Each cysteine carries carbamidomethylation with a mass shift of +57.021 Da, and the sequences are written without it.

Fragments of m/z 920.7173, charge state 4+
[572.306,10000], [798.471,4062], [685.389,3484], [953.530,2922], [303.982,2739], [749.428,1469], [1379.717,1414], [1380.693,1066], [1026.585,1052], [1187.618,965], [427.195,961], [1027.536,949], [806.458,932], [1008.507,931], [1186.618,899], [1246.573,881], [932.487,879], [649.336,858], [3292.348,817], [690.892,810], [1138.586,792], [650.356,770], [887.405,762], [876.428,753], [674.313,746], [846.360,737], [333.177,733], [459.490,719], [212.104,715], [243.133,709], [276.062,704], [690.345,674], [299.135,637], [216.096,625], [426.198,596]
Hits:
- LQHGTIVGFPNSQPYEGNILEAQCDILIPAAGEK, probability 0.90
Mods: only the fixed ones
Elemental formula: C163H255N43O52S
Mass error: +1.3 ppm
Explained intensity: 74%
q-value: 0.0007
Protein: glutamate dehydrogenase [NAD(P)(+)] (glud1b, Q6P3L9)
Measured neutral mass: 3678.840 Da
Identified fragments:
- 212.104: PN internal
- 216.096: SQ internal
- 243.133: LE internal
- 299.135: PNS internal
- 333.177: y3
- 426.198: PAAGE internal
- 427.195: PNSQ internal
- 572.306: y6
- 649.336: y12-NH3++
- 650.356: b6
- 674.313: PYEGNI internal
- 685.389: y7
- 690.345: b13++
- 749.428: b7
- 798.471: y8
- 806.458: b8
- 876.428: b16-NH3++
- 953.530: b9
- 1026.585: y10
- 1186.618: y11
- 1187.618: y11 isotope
- 1379.717: b13

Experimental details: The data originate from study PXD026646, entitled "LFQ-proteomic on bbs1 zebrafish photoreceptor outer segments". The sample derives from Danio rerio. The sample: material: photoreceptor outer segments (retina); genotype: wild type sibling; time: adult, 5 months; extract: sucrose gradient enriched outer segments. The protein sample was treated with trypsin for digestion. Instrument: Q Exactive HF (fragmentation by HCD).